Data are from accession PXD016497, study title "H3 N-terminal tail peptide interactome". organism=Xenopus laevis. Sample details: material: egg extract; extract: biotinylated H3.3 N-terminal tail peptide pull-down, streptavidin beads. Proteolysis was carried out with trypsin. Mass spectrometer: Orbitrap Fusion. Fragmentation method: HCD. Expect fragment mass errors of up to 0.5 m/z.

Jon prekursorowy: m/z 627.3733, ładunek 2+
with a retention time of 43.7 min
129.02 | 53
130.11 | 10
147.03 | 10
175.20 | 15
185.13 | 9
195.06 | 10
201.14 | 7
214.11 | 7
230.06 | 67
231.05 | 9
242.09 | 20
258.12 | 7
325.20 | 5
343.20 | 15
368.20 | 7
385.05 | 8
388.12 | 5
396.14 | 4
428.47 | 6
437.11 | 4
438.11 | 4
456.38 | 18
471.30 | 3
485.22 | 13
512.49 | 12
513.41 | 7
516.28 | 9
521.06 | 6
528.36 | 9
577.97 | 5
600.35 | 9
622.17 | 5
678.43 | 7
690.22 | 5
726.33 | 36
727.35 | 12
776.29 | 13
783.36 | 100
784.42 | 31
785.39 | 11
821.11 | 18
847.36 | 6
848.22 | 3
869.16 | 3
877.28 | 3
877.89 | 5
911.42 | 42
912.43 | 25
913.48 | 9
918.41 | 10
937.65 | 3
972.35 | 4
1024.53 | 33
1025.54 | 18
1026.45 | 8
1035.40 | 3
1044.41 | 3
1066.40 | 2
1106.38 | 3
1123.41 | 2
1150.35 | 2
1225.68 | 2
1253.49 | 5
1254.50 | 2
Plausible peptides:
- TQLKGPIMPIR (prob. 0.99)
Modified residues: none; Formula: C56H100N16O14S; Calculated monoisotopic mass: 1252.7326 Da; Error: -0.4 ppm; Cleavages seen: 7 of 10; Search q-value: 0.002; Protein match: 60S ribosomal protein L13 (rpl13.S, Q6DJN5); Protein's organism: Xenopus laevis; Measured neutral mass: 1252.732 Da; Termini: one end was not made by the enzyme; Stretches of unproven order: T1-Q2, P6-I7, P9-I10
Peak labels:
783.36 y7
230.06 b2
911.42 y8
726.33 y6
1024.53 y9
784.42 y7 13C
912.43 y8 13C
1025.54 y9 13C
456.38 y8²⁺
343.20 b3
175.20 y1
727.35 y6 13C
528.36 b5
516.28 y4
385.05 y3
368.20 y3-NH3
325.20 b3-H2O
471.30 b4